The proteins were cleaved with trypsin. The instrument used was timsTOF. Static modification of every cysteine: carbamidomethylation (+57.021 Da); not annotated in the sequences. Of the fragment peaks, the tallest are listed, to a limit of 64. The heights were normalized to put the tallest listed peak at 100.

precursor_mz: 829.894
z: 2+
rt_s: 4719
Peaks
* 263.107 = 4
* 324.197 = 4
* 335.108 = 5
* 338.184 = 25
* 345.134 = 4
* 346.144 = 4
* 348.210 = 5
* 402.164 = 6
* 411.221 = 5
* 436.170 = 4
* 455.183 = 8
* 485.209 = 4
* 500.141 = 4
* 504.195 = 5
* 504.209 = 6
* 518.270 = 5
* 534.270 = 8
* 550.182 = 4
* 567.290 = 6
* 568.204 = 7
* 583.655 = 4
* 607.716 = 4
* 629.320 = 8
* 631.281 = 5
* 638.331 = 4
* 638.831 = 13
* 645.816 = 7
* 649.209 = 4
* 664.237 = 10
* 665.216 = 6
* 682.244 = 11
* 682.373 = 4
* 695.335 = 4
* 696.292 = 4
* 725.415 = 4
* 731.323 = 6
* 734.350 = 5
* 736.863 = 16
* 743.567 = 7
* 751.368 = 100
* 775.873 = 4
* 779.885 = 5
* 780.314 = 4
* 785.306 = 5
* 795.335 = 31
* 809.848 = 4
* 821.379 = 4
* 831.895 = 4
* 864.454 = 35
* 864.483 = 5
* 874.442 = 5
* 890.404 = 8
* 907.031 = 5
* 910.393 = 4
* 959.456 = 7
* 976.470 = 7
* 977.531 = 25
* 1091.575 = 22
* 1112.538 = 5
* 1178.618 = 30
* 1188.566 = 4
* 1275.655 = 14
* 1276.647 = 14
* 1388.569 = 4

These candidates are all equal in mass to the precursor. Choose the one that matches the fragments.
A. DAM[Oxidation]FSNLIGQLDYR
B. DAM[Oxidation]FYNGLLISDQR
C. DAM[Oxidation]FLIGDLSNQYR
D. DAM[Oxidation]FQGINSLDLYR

DAM[Oxidation]FSNLIGQLDYR, choice A. Tally of matched b and y ions: 10 for A, 2 for B, 3 for C and 3 for D.

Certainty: confident, 99%
Fragment annotation: y2 338.184, b5-64 504.209, b5 568.204, b6-18 664.237, b6-17 665.216, b6 682.244, y6-17 734.350, y12(2+) 736.863, y6 751.368, b7 795.335, parent-17(2+) 821.379, y7 864.454, b8-18 890.404, y8 977.531, y9 1091.575, y10 1178.618, b11-18 1188.566